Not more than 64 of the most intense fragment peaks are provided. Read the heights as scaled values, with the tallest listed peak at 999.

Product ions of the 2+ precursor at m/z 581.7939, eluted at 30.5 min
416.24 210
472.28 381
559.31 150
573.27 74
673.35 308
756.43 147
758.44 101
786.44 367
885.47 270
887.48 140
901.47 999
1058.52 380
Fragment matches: 472.28 is y4, 559.31 is y5, 786.44 is y7, 901.47 is y8
Proposed sequence: NFDLNSPEVK - almost certain, 99%
Modifications: none | Precursor error: +5.7 ppm | Bond coverage: 4 of 9

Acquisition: The specimen is from Arabidopsis thaliana. Digested with trypsin. Spectra were acquired on Q Exactive.